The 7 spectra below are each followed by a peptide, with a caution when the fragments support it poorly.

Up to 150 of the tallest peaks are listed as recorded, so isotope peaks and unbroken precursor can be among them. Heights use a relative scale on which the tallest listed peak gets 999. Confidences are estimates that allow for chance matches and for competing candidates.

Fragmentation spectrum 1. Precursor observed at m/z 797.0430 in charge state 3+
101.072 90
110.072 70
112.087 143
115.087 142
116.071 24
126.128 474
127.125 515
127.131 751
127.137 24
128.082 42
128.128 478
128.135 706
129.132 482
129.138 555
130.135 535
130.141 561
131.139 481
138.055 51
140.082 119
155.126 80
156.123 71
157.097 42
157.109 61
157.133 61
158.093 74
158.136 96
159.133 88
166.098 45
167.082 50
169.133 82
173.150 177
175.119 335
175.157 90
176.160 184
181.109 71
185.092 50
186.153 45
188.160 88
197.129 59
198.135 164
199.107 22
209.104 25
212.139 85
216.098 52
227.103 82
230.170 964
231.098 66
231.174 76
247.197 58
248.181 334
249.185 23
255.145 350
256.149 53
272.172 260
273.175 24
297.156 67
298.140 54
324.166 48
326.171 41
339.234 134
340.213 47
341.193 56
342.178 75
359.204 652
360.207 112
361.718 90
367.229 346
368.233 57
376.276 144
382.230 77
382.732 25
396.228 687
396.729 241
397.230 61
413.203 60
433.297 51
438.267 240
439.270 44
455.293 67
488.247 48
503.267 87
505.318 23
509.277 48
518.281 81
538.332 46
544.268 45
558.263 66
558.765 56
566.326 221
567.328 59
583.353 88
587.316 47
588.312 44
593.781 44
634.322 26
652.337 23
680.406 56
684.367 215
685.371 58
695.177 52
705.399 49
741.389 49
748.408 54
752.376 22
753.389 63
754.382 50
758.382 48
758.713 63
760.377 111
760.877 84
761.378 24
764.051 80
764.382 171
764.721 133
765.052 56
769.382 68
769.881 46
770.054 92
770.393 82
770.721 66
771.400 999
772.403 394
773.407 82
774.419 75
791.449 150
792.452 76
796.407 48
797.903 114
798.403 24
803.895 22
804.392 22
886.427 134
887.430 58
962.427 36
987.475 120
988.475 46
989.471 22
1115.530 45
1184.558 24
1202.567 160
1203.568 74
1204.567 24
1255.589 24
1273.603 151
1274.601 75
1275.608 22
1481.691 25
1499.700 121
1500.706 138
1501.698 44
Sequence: [+229.1629]-HAQRS[+79.9663]PEASQTDSPVESPR with an M+1 precursor - 99%
Theoretical neutral mass: 2387.1070 Da
Share of listed intensity explained: 79%
Bond coverage: 16 of 18
Fragment ions:
101.072	imm. Q
110.072	imm. H
112.087	imm. R-NH3
126.128	tag reporter
127.125	tag reporter
127.131	tag reporter
127.137	tag reporter
128.128	tag reporter
128.135	tag reporter
129.132	tag reporter
129.138	tag reporter
130.135	tag reporter
130.141	tag reporter
131.139	tag reporter
157.097	int(SP-CO)
157.109	y1-H2O
158.093	y1-NH3
167.082	int(SP-H2O)
169.133	int(PV-CO)
175.119	y1
185.092	int(SP)
197.129	int(PV)
199.107	int(PE-CO)
216.098	int(SQ)
227.103	int(PE)
230.170	cleaved tag
231.174	cleaved tag 13C
255.145	y2-NH3
256.149	y2-NH3 13C
272.172	y2
273.175	y2 13C
298.140	int(PEA)
326.171	int(PVE)
339.234	a1
341.193	y3-H2O
342.178	y3-NH3
359.204	y3
360.207	y3 13C
361.718	b4++
367.229	b1
368.233	b1 13C
396.228	b5-H3PO4++
396.729	b5-H3PO4++ 13C
397.230	b5-H3PO4++ 13C2
413.203	int(SPVE)
438.267	b2
439.270	b2 13C
488.247	y4
509.277	b7-H3PO4++
538.332	a3
558.263	b7++
558.765	b7++ 13C
566.326	b3
567.328	b3 13C
587.316	y5
588.312	b9-H3PO4++
593.781	b8++
652.337	b10-H3PO4++
684.367	y6
685.371	y6 13C
705.399	b4-NH3
753.389	y7-H2O
754.382	y7-H2O 13C
760.377	b12-H3PO4++
760.877	b12-H3PO4++ 13C
761.378	b12-H3PO4++ 13C2
764.051	p-H3PO4+++
764.382	p-H3PO4+++ 13C
764.721	p-H3PO4+++ 13C2
765.052	p-H3PO4+++ 13C3
771.400	y7
772.403	y7 13C
773.407	y7 13C2
774.419	y7 13C3
791.449	b5-H3PO4
792.452	b5-H3PO4 13C
803.895	b13-H3PO4++
804.392	b13-H3PO4++ 13C
886.427	y8
887.430	y8 13C
987.475	y9
988.475	y9 13C
989.471	y9 13C2
1115.530	b7
1184.558	y11-H2O
1202.567	y11
1203.568	y11 13C
1204.567	y11 13C2
1255.589	b9-H2O
1481.691	y14-H2O
1499.700	y14
1500.706	y14 13C
1501.698	y14 13C2

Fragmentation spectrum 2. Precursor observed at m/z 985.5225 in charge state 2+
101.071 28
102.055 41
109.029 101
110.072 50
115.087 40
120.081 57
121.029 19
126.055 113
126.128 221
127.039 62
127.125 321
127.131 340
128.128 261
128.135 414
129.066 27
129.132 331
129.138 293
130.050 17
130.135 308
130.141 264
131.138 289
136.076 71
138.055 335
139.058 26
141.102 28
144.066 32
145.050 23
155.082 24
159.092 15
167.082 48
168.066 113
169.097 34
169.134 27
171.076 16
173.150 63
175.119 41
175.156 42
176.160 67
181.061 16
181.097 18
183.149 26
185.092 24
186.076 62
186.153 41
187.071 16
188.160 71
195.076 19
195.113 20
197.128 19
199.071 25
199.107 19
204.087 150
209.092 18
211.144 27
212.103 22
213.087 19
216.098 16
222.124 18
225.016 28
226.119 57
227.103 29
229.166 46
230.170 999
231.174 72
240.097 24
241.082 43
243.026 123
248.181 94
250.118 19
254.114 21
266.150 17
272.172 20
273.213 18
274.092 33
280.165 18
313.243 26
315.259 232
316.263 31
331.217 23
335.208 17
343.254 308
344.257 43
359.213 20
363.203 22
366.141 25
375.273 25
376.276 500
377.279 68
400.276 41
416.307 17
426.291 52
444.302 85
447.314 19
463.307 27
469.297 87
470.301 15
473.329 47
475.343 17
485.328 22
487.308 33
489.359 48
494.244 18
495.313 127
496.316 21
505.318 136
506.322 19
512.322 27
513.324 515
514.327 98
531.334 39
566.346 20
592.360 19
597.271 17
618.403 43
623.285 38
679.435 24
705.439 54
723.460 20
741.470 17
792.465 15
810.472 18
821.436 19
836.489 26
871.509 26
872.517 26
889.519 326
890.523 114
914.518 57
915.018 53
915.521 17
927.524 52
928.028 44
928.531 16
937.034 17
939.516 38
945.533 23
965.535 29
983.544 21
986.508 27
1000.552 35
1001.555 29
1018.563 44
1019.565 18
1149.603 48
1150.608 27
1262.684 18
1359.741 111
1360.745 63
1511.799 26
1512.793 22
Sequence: [+229.1629]-ITS[+79.9663]PLMEPSSIEK[+229.1629] - 99%
Theoretical neutral mass: 1969.0249 Da
Share of listed intensity explained: 64%
Bond coverage: 12 of 12
Fragment ions:
102.055	imm. E
126.128	tag reporter
127.125	tag reporter
127.131	tag reporter
128.128	tag reporter
128.135	tag reporter
129.132	tag reporter
129.138	tag reporter
130.135	tag reporter
130.141	tag reporter
131.138	tag reporter
230.170	cleaved tag
231.174	cleaved tag 13C
315.259	a1
316.263	a1 13C
343.254	b1
344.257	b1 13C
376.276	y1
377.279	y1 13C
416.307	a2
426.291	b2-H2O
444.302	b2
487.308	y2-H2O
505.318	y2
506.322	y2 13C
513.324	b3-H3PO4
514.327	b3-H3PO4 13C
618.403	y3
705.439	y4
723.460	b5-H3PO4
792.465	y5
821.436	b5
871.509	y6-H2O
872.517	y6-H2O 13C
889.519	y6
890.523	y6 13C
983.544	b7-H3PO4
1000.552	y7-H2O
1001.555	y7-H2O 13C
1018.563	y7
1019.565	y7 13C
1149.603	y8
1150.608	y8 13C
1262.684	y9
1359.741	y10
1360.745	y10 13C

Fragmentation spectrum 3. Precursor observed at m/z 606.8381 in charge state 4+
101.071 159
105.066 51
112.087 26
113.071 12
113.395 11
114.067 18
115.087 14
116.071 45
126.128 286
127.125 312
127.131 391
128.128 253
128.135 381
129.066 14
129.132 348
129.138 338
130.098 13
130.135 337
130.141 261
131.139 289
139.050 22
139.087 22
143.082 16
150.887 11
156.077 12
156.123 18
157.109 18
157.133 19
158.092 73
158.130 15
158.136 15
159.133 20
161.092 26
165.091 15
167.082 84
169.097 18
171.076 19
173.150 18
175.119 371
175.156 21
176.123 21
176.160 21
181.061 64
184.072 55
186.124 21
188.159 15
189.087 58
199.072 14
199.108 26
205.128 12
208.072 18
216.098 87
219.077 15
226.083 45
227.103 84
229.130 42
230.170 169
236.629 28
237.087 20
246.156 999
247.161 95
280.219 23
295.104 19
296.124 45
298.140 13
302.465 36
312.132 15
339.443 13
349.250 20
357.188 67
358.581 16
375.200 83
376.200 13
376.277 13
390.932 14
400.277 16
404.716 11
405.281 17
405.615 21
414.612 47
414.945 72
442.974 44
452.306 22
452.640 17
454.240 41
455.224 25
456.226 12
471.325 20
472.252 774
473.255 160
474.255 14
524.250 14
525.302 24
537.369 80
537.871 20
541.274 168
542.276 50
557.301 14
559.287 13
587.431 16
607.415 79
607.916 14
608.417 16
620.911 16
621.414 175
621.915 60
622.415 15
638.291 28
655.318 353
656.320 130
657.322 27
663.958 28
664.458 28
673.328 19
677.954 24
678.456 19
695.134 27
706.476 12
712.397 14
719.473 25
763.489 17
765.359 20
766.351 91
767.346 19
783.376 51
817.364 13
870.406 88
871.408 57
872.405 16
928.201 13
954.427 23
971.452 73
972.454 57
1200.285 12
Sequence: not identified

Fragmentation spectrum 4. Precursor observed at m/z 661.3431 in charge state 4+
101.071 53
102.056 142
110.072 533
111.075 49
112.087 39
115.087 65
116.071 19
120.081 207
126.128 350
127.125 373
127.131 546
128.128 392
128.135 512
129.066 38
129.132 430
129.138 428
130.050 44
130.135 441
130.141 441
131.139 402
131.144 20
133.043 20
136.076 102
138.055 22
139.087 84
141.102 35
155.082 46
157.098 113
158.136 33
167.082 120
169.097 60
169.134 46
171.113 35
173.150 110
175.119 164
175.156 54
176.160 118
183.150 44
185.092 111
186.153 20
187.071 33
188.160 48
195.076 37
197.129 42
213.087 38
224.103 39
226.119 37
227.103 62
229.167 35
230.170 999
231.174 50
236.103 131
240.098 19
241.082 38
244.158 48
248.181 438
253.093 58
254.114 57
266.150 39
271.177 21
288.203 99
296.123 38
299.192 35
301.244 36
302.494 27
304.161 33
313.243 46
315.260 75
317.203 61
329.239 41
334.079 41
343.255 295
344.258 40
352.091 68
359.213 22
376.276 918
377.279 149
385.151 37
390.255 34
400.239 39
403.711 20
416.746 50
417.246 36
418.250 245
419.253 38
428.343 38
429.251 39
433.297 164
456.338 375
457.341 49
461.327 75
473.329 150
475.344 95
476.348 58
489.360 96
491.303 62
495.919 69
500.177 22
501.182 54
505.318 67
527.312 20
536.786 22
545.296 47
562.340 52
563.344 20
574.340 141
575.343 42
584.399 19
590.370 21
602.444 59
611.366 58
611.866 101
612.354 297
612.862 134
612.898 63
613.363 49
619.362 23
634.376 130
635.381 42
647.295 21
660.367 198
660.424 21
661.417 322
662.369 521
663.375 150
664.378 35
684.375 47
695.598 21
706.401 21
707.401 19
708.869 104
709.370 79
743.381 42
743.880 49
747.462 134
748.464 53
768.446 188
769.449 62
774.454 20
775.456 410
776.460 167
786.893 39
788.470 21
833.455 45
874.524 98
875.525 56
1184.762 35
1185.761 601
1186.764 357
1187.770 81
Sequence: unknown

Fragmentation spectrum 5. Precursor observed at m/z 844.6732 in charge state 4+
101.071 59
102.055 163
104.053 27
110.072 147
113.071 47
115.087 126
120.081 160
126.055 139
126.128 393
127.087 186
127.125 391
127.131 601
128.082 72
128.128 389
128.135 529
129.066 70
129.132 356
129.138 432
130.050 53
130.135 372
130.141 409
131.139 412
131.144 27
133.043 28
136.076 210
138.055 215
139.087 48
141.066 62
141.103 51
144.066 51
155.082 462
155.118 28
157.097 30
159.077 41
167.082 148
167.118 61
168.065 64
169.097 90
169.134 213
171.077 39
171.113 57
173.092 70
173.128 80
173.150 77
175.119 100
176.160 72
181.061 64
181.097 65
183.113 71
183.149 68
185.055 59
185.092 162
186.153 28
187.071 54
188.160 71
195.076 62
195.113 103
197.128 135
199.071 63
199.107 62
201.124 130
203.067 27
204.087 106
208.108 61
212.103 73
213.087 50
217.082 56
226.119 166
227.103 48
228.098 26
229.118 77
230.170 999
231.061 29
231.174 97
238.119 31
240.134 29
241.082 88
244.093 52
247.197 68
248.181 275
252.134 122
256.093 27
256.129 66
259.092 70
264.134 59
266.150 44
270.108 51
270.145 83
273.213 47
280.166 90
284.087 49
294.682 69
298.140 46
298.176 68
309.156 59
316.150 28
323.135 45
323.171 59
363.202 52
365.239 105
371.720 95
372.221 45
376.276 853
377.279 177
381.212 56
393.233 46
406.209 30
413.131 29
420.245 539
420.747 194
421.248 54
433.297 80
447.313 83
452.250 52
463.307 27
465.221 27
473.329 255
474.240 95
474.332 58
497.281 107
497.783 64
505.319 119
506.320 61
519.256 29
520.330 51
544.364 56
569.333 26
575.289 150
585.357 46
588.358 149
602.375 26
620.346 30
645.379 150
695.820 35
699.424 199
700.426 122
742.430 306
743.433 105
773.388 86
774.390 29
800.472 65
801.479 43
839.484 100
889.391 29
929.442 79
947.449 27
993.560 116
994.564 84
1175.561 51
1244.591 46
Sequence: not identified

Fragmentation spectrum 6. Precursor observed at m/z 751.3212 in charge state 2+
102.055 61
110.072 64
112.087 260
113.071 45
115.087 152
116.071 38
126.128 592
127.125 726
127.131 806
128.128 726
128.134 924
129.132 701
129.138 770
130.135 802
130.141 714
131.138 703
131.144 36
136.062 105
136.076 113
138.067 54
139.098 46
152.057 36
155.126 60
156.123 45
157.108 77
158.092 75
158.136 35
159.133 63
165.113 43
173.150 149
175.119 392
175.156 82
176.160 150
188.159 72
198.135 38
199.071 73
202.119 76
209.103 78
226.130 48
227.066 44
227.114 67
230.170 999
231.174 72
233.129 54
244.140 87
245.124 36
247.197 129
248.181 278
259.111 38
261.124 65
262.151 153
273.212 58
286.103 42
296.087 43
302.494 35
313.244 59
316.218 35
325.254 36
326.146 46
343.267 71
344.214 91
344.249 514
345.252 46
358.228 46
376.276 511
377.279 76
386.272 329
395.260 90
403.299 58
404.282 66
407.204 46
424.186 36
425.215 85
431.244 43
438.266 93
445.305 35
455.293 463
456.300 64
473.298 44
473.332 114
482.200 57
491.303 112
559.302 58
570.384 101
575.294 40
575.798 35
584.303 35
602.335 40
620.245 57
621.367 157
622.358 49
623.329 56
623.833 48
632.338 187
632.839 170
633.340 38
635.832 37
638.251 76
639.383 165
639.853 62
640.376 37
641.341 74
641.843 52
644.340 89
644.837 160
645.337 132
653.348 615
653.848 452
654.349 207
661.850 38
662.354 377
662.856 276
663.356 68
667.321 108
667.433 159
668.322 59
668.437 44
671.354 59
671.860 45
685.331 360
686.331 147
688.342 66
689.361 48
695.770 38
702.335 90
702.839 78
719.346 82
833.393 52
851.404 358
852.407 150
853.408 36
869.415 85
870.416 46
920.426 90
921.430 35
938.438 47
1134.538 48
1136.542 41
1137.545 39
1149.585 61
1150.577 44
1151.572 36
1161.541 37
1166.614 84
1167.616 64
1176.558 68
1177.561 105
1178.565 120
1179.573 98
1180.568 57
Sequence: [+229.1629]-RS[+79.9663]PS[+79.9663]PYYSR - 85%; else [+229.1629]-RS[+79.9663]PSPYYS[+79.9663]R - 5%
The fragments leave the site open.
Theoretical neutral mass: 1500.6367 Da
Share of listed intensity explained: 54%
Bond coverage: 5 of 8
Fragment ions under the best match:
112.087	imm. R-NH3
126.128	tag reporter
127.125	tag reporter
127.131	tag reporter
128.128	tag reporter
128.134	tag reporter
129.132	tag reporter
129.138	tag reporter
130.135	tag reporter
130.141	tag reporter
131.138	tag reporter
131.144	tag reporter
136.076	imm. Y
157.108	y1-H2O
158.092	y1-NH3
175.119	y1
230.170	cleaved tag
231.174	cleaved tag 13C
244.140	y2-H2O
245.124	y2-NH3
262.151	y2
386.272	b1
407.204	y3-H2O
424.186	int(PYY)
425.215	y3
455.293	b2-H3PO4
456.300	b2-H3PO4 13C
667.321	y5-H2O
668.322	y5-H2O 13C
685.331	y5
686.331	y5 13C
702.335	p-H3PO4++
702.839	p-H3PO4++ 13C
719.346	b4-H3PO4
851.404	y7-H3PO4
852.407	y7-H3PO4 13C
853.408	y7-H3PO4 13C2

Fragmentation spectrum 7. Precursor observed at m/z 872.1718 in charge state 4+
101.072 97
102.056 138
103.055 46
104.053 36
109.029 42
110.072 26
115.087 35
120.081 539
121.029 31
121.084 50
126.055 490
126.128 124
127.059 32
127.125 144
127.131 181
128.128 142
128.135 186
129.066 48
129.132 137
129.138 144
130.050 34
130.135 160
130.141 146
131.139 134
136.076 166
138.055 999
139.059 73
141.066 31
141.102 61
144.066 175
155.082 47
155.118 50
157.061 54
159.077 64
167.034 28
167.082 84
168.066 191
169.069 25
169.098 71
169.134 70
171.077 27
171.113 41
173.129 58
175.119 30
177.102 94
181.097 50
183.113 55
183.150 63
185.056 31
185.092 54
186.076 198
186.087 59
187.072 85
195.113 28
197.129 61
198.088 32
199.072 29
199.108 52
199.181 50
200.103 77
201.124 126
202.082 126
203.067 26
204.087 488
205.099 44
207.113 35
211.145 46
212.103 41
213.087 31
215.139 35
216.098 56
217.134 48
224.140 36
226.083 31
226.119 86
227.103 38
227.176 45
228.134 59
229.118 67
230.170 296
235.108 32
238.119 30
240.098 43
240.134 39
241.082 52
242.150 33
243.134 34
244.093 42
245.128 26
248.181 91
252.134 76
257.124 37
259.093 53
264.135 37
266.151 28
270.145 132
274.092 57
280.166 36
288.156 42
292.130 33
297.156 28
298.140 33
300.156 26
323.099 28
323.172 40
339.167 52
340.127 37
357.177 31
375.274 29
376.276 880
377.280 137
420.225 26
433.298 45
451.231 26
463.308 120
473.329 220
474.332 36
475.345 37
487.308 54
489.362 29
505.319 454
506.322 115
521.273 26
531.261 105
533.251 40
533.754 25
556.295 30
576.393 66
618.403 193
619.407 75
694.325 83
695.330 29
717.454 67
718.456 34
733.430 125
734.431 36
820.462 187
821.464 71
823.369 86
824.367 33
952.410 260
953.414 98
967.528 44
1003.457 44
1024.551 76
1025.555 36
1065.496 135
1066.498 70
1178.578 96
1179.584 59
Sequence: no confident match

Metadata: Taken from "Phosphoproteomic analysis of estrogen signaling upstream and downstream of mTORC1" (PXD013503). The analysed material came from Homo sapiens. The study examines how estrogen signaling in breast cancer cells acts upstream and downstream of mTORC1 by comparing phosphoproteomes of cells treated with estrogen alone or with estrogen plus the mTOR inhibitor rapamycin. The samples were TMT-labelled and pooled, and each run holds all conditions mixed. Source instrument: Q Exactive.